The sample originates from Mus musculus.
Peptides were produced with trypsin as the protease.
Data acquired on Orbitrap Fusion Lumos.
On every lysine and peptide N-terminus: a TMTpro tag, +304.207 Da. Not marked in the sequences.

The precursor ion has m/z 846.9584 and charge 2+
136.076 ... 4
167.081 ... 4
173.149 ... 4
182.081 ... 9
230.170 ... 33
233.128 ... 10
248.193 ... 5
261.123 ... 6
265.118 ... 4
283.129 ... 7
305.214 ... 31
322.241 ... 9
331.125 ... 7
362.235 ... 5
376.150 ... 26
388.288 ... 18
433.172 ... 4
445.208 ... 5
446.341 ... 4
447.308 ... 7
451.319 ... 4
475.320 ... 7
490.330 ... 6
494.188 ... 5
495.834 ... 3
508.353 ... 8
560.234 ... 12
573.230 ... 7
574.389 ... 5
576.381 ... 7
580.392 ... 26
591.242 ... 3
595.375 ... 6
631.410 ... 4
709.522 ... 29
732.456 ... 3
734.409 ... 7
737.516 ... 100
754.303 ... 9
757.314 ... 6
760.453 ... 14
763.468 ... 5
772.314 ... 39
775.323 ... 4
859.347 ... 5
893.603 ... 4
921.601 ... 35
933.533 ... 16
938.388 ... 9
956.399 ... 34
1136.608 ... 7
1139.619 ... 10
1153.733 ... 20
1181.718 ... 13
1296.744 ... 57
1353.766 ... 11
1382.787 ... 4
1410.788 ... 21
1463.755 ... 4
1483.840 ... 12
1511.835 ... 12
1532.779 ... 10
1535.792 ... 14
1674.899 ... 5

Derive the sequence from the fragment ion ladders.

The uncharged mass of the precursor at m/z 846.9584 (2+) is 1691.902 Da.

With water plus a proton (19.018) as the starting point, the y ladder from the C-terminus reads:
y1 182.081: +163.063 = Y
y2 283.129: +101.048 = T
y ion 772.314: +489.185 = an unassigned stretch
y ion 859.347: +87.033 = S
y ion 956.399: +97.052 = P
Intact peptide (MH+) less the final y ion: 736.51 = K(+304.21) with the terminal +304.21

In the b series, reading runs from the N-terminus and begins at a proton (1.007):
b1 737.516: +736.509 = K(+304.21) with the terminal +304.21
b3 921.601: +184.085 = a gap consistent with P + S
b5 1181.718: +260.117 = a gap consistent with L/I + M(+15.99), or P + Y
b6 1296.744: +115.026 = D
b7 1353.766: +57.022 = G
b8 1410.788: +57.022 = G
b9 1511.835: +101.047 = T
From the last b ion up to MH+ less water: 163.06 = Y

Putting the steps together: KPS(260.117 Da)DGGTY. This is not a full sequence.

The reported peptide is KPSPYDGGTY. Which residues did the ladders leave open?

260.117 Da is PY, whose residues add up to 260.116.
The peptide's calculated mass is 1691.902 Da.

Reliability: near certain
Peak assignments:
136.076  Imm-Y
182.081  y1
233.128  internal PY-CO
261.123  internal PY
265.118  y2-H2O
283.129  y2
305.214  tag ion
331.125  internal DGGT
376.150  internal PYD
433.172  internal PYDG
445.208  internal PSPY
494.188  y5-H2O
560.234  internal PSPYD
591.242  internal PYDGGT
709.522  a1
737.516  b1
754.303  y7-H2O
772.314  y7
859.347  y8
893.603  a3
921.601  b3
938.388  y9-H2O
956.399  y9
1181.718  b5
1296.744  b6
1353.766  b7
1382.787  a8
1410.788  b8
1483.840  a9
1511.835  b9